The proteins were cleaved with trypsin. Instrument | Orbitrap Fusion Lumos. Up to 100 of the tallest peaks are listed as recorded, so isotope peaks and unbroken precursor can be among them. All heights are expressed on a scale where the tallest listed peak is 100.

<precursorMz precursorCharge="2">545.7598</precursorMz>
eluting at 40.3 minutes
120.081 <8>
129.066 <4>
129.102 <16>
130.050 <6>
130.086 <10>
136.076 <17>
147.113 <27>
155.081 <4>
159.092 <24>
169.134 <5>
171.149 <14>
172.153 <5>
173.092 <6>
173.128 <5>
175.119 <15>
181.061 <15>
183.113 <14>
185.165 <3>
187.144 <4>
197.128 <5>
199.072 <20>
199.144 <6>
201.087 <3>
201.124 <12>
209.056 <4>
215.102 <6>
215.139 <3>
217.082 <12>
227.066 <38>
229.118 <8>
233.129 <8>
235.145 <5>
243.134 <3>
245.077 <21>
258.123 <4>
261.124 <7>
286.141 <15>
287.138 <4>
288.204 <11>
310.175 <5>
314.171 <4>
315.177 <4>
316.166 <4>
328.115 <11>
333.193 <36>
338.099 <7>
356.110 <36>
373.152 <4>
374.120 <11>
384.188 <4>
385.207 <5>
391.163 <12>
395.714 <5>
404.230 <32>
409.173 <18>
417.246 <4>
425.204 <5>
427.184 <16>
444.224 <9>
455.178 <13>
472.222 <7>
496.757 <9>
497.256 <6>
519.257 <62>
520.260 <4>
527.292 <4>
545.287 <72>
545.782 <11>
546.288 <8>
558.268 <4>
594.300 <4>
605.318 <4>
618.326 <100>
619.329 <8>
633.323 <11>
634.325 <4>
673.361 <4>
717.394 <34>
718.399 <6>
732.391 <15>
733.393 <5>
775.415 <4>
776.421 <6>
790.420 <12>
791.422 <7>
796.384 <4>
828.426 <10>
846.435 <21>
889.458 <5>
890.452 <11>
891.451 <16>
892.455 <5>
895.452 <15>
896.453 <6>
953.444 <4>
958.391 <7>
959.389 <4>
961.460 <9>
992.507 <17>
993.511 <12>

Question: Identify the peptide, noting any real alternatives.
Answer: EDEVVDAWK, very strong

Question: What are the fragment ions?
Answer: 129.102 (y1-18), 130.086 (y1-17), 147.113 (y1), 159.092 (W immonium), 171.149 (int(VV-28)), 199.144 (int(VV)), 201.124 (int(EV-28)), 215.102 (int(VD)), 217.082 (a2), 227.066 (b2-18), 229.118 (int(EV)), 245.077 (b2), 258.123 (int(AW)), 286.141 (int(VDA)), 314.171 (int(VVD)), 316.166 (y2-17), 333.193 (y2), 356.110 (b3-18), 373.152 (int(DAW)), 374.120 (b3), 385.207 (int(VVDA)), 404.230 (y3), 455.178 (b4-18), 472.222 (int(VDAW)), 519.257 (y4), 520.260 (y4 M+1), 618.326 (y5), 619.329 (y5 M+1), 717.394 (y6), 718.399 (y6 M+1), 828.426 (y7-18), 846.435 (y7), 961.460 (y8)

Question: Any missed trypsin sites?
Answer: Missed cleavages: none.

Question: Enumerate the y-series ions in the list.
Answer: y1, y2, y3, y4, y5, y6, y7 and y8.

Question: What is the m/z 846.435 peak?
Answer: The ion y7 accounts for m/z 846.435: the last 7 residues (EVVDAWK), charge 1+.

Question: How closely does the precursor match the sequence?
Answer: The theoretical value, m/z 545.7562, yields a relative error of +6.6 ppm.